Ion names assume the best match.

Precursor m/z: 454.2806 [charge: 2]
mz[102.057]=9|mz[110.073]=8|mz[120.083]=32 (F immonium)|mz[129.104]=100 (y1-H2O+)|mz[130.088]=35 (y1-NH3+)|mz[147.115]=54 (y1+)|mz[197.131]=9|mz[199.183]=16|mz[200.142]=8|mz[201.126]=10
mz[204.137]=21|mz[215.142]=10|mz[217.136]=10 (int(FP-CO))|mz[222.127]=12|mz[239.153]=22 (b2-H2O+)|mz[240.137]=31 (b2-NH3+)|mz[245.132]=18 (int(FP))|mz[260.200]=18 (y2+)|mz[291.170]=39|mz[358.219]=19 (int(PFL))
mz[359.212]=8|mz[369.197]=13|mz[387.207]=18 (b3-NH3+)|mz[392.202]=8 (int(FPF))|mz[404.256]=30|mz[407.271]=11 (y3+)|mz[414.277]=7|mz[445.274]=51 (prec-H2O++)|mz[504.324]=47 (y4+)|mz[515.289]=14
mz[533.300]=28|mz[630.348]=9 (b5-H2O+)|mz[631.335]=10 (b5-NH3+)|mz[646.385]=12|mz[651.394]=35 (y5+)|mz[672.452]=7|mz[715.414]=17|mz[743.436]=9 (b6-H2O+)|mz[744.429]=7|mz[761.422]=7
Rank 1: QKFPFLK, very high
Elemental formula: C46H70N10O9
Theoretical neutral mass: 906.5327 Da
Bond coverage: 5 of 6
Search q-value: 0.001
Observed mass: 906.547 Da
Another precursor seems to contribute: AKLTVSDLELSGK/3 at m/z 454.27, with b2+ 200.142, y2+ 204.137, y3+ 291.170, y4+ 404.256, b4+ 414.277, y5+ 533.300, y6+ 646.385

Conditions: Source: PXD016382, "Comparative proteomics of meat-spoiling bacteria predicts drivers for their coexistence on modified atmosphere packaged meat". Sample details: material: bacterial cells; medium: meat simulation medium; time: exponential growth phase. Proteolytic enzyme: trypsin. Recorded with HCD fragmentation (instrument: Q Exactive HF-X).